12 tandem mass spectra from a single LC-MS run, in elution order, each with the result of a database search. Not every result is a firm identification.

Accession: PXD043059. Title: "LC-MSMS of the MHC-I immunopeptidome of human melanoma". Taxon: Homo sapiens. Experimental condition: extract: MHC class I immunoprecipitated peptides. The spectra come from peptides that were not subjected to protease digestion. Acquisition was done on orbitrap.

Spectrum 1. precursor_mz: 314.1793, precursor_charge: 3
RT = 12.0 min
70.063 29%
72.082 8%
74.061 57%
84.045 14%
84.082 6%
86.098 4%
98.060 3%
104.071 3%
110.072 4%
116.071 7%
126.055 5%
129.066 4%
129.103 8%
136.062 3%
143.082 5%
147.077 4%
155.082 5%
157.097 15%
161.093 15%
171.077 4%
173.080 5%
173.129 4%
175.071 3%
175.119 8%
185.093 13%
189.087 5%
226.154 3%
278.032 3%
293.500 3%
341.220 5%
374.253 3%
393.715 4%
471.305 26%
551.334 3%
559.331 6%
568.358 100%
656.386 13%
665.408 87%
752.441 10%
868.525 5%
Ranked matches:
1) TSSPPPKAR (99%)
Elemental formula: C40H69N13O13
Explained intensity: 76%
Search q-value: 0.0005
From protein: UAP56-interacting factor (FYTTD1, Q96QD9)
Peak labels: y5 = 568.358 | y6 = 665.408 | a1 = 74.061 | immonium P = 70.063 | y4 = 471.305 | internal SP-CO = 157.097 | a2 = 161.093 | internal SP = 185.093 | y7 = 752.441 | y1 = 175.119 | immonium K-NH3 = 84.082 | b2 = 189.087 | internal SS-CO = 147.077 | b2-H2O = 171.077 | internal SS = 175.071 | y3 = 374.253 | internal PK = 226.154 | y5-NH3 = 551.334

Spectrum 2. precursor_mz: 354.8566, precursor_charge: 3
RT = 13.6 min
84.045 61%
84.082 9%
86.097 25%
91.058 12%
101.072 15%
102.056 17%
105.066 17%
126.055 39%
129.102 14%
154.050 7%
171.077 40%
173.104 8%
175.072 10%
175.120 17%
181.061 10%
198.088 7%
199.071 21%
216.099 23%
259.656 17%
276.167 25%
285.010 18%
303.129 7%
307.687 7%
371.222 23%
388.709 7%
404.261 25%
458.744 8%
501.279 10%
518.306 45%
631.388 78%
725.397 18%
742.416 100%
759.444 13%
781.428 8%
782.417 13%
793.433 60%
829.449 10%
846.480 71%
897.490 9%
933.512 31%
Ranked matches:
1) ESSQLNKTR (99%)
Elemental formula: C42H75N15O17
Explained intensity: 71%
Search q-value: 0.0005
From protein: G2 and S phase-expressed protein 1 (GTSE1, Q9NYZ3)
Peak labels: y6-NH3 = 742.416 | y5 = 631.388 | y7 = 846.480 | immonium E-H2O = 84.045 | y4 = 518.306 | y8 = 933.512 | immonium L/I = 86.097 | y3 = 404.261 | y2 = 276.167 | y6-H2O++ = 371.222 | internal SQ = 216.099 | b2-H2O = 199.071 | y4++ = 259.656 | a1 = 102.056 | y1 = 175.120 | immonium Q = 101.072 | y6 = 759.444 | internal SS = 175.072 | y7-NH3 = 829.449 | y4-NH3 = 501.279 | immonium K-NH3 = 84.082 | y8-NH3++ = 458.744 | internal SSQ = 303.129 | y5-NH3++ = 307.687 | internal SQ-H2O = 198.088

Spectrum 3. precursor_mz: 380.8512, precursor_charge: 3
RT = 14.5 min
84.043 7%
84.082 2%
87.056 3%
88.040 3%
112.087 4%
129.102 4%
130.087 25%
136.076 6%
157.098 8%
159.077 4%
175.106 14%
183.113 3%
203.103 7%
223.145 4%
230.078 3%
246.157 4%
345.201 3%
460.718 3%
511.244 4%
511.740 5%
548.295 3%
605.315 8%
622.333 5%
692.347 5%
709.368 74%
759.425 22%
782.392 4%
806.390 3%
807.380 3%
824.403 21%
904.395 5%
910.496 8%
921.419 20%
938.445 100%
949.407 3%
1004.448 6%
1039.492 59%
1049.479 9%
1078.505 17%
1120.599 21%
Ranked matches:
1) TTNDSGYRAR (99%)
Elemental formula: C45H73N17O18
Explained intensity: 69%
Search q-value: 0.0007
From protein: MAX gene-associated protein (MGA, Q8IWI9)
Peak labels: y8 = 938.445 | y6 = 709.368 | y9 = 1039.492 | y7 = 824.403 | y8-NH3 = 921.419 | a2 = 175.106 | y5-NH3 = 605.315 | b2 = 203.103 | immonium Y = 136.076 | y9-NH3++ = 511.740 | y6-NH3 = 692.347 | y9-H2O++ = 511.244 | y2 = 246.157 | immonium R-NH3 = 112.087 | b9-NH3 = 949.407 | immonium N = 87.056 | immonium D = 88.040 | internal ND = 230.078 | y4-NH3 = 548.295 | y7-NH3 = 807.380 | y7-H2O = 806.390 | y8-H2O++ = 460.718

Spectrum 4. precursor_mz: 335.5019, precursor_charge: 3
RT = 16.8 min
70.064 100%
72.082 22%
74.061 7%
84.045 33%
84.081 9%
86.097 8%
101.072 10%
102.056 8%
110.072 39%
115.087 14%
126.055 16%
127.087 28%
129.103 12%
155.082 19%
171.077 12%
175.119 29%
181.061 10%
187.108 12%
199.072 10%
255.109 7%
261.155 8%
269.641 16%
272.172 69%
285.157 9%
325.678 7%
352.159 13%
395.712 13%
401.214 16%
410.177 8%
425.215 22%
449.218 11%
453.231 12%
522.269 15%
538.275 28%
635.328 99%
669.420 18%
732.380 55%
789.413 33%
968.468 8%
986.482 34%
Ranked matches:
1) QSGPPHEPR (99%)
Elemental formula: C42H65N15O14
Explained intensity: 66%
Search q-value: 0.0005
From protein: Double-stranded RNA-specific adenosine deaminase (ADAR, P55265)
Peak labels: immonium P = 70.064 | y5 = 635.328 | y2 = 272.172 | y6 = 732.380 | immonium H = 110.072 | immonium E-H2O = 84.045 | y1 = 175.119 | internal GP-CO = 127.087 | y4 = 538.275 | internal GP = 155.082 | y3 = 401.214 | y4++ = 269.641 | b4-H2O = 352.159 | b5-H2O = 449.218 | b2-NH3 = 199.072 | a1 = 101.072 | immonium E = 102.056 | b3-H2O = 255.109

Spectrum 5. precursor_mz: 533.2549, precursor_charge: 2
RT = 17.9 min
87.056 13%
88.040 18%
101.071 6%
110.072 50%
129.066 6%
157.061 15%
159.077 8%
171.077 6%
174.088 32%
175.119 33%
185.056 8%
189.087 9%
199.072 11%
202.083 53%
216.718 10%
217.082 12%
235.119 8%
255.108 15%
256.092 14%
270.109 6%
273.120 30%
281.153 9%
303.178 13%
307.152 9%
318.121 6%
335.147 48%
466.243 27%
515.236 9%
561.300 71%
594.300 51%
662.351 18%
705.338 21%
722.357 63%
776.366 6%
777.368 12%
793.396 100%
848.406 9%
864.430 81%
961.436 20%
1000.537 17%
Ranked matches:
1) NSAAQQYQR (90%)
Elemental formula: C43H68N16O16
Explained intensity: 60%
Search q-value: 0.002
From protein: Ras GTPase-activating-like protein IQGAP1 (IQGAP1, P46940)
Peak labels: y6 = 793.396 | y7 = 864.430 | y5 = 722.357 | b2 = 202.083 | y4 = 594.300 | y1 = 175.119 | a2 = 174.088 | b3 = 273.120 | y3 = 466.243 | y5-NH3 = 705.338 | b3-H2O = 255.108 | b3-NH3 = 256.092 | a1 = 87.056 | y2 = 303.178 | internal SA = 159.077 | b2-NH3 = 185.056 | y6-NH3 = 776.366 | immonium Q = 101.071

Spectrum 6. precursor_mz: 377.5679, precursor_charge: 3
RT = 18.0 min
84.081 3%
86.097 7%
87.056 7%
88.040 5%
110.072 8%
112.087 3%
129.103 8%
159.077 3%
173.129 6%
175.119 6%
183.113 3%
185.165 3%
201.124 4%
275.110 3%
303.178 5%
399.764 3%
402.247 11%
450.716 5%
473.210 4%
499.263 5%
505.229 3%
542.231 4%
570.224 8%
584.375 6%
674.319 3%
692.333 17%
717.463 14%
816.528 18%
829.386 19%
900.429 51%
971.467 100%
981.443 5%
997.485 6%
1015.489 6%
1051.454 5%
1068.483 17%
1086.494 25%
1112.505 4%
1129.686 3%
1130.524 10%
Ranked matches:
1) NSIVTVKKNK (60%)
Peak labels: y7 = 816.528 | y6 = 717.463 | y1-H2O = 129.103 | immonium L/I = 86.097 | a1 = 87.056 | immonium K-NH3 = 84.081 | y7-H2O++ = 399.764

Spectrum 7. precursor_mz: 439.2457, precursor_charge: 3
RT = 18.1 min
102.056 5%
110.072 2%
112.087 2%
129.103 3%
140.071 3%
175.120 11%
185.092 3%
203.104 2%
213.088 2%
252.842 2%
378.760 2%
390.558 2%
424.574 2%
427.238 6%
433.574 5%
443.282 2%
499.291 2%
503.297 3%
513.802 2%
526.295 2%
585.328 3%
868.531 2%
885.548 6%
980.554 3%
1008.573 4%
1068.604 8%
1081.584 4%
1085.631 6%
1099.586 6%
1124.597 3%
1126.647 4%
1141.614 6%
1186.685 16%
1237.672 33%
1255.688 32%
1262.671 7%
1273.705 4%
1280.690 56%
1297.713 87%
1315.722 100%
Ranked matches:
1) ETAEERLRRR (99%)
Elemental formula: C52H94N22O18
Explained intensity: 40%
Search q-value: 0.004
From protein: E3 ubiquitin-protein ligase RNF123 (RNF123, Q5XPI4)
Peak labels: precursor = 1315.722 | y9 = 1186.685 | y1 = 175.120 | y8-NH3 = 1068.604 | y8 = 1085.631 | b9 = 1141.614 | y6 = 885.548 | a1 = 102.056 | precursor-NH3+++ = 433.574 | b9-NH3 = 1124.597 | y9-NH3++ = 585.328 | a2 = 203.104 | y6-NH3 = 868.531 | immonium R-NH3 = 112.087 | y7-NH3++ = 499.291 | y6++ = 443.282 | b2-H2O = 213.088 | y5++ = 378.760

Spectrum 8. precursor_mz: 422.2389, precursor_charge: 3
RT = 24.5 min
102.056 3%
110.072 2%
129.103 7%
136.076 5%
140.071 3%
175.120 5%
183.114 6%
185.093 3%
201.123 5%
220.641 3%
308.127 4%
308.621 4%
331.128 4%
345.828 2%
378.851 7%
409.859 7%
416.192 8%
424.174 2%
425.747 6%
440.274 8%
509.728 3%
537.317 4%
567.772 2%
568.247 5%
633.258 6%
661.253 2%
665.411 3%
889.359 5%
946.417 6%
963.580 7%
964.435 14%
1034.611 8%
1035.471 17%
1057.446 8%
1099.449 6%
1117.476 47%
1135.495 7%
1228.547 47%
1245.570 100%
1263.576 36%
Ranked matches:
1) ETALNAKAYKR (90%)
Elemental formula: C55H93N17O17
Explained intensity: 10%
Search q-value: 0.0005
From protein: SWI/SNF-related matrix-associated actin-dependent regulator of chromatin subfamily A member 4 (SMARCA4, P51532)
Peak labels: y9 = 1034.611 | y8 = 963.580 | y7++ = 425.747 | y1 = 175.120 | immonium Y = 136.076 | y4 = 537.317 | a1 = 102.056 | y5 = 665.411

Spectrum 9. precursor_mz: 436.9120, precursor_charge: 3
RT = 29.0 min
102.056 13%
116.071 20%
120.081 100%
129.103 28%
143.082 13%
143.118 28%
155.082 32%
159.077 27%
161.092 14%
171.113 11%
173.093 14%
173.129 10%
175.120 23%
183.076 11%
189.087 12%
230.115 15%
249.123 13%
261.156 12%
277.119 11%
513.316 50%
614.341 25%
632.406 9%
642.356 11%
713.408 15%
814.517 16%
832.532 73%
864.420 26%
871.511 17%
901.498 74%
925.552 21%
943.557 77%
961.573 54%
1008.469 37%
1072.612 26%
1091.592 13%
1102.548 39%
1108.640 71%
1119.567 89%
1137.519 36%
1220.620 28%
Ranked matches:
1) EAFESLQKKTK (90%)
Elemental formula: C58H97N15O19
Explained intensity: 41%
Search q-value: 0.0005
From protein: Muskelin (MKLN1, Q9UL63)
Peak labels: immonium F = 120.081 | y8-H2O = 943.557 | y7 = 832.532 | y9 = 1108.640 | y8 = 961.573 | y1-H2O = 129.103 | y2-NH3++ = 116.071 | y7-H2O = 814.517 | a2 = 173.093 | y9-NH3 = 1091.592 | a1 = 102.056 | b2-H2O = 183.076 | y5 = 632.406

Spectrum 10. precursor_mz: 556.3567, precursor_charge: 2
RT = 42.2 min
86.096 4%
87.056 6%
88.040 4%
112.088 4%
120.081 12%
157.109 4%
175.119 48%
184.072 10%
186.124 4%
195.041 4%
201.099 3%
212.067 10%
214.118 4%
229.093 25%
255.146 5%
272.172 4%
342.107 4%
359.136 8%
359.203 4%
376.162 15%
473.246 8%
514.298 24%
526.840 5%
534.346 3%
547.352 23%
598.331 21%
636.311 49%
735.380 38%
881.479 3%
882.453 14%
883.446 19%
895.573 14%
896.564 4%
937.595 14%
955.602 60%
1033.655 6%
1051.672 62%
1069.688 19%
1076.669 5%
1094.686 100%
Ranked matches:
1) STIRIPIRR (50%)
Peak labels: y1 = 175.119 | precursor-H2O++ = 547.352 | b8 = 937.595 | immonium R-NH3 = 112.088 | y1-H2O = 157.109 | immonium L/I = 86.096
Probably mixed in: NNFVYNSPR, charge 2, m/z 555.77; its peaks: b2 = 229.093 | y2 = 272.172 | y3 = 359.203 | b3 = 376.162 | y4 = 473.246 | y5 = 636.311 | y6 = 735.380 | y7 = 882.453

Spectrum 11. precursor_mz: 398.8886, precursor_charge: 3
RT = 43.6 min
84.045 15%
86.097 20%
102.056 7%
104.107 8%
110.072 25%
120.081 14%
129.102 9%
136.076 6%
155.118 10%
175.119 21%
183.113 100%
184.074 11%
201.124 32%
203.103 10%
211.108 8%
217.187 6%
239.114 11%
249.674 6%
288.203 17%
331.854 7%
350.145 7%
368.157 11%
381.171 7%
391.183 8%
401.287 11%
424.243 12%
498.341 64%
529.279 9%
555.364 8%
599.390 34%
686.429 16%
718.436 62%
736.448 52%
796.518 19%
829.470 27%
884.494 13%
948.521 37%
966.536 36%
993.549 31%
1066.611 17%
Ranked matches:
1) EVTEHTPLLR (99%)
Elemental formula: C52H87N15O17
Explained intensity: 59%
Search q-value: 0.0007
From protein: E3 ubiquitin-protein ligase RNF13 (RNF13, O43567)
Peak labels: y4 = 498.341 | y6-H2O = 718.436 | y6 = 736.448 | y8-H2O = 948.521 | y8 = 966.536 | y5 = 599.390 | a2 = 201.124 | immonium H = 110.072 | y1 = 175.119 | immonium L/I = 86.097 | y2 = 288.203 | immonium E-H2O = 84.045 | y7-H2O++ = 424.243 | internal HT = 239.114 | internal TEH = 368.157 | y3 = 401.287 | b2-H2O = 211.108 | a1 = 102.056 | internal TEH-H2O = 350.145 | y4++ = 249.674

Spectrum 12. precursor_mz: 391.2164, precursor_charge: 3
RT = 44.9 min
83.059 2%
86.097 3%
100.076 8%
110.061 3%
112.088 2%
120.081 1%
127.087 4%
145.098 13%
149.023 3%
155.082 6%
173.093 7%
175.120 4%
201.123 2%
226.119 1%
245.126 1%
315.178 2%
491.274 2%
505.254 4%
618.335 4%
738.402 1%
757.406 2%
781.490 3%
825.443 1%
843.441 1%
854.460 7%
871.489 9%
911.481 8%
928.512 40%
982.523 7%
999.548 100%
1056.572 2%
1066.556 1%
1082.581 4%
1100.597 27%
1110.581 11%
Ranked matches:
1) ATAGPRLGWSR (99%)
Elemental formula: C51H82N18O14
Explained intensity: 85%
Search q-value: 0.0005
From protein: Liprin-beta-1 (PPFIBP1, Q86W92)
Peak labels: y9 = 999.548 | y8 = 928.512 | y10 = 1100.597 | a2 = 145.098 | y7 = 871.489 | y8-NH3 = 911.481 | b2 = 173.093 | y9-NH3 = 982.523 | y7-NH3 = 854.460 | b2-H2O = 155.082 | y1 = 175.120 | y5 = 618.335 | y10-H2O = 1082.581 | y4 = 505.254 | immonium L/I = 86.097 | y9-H2O++ = 491.274 | immonium R-NH3 = 112.088 | y6-NH3 = 757.406 | y2-NH3 = 245.126 | b3-H2O = 226.119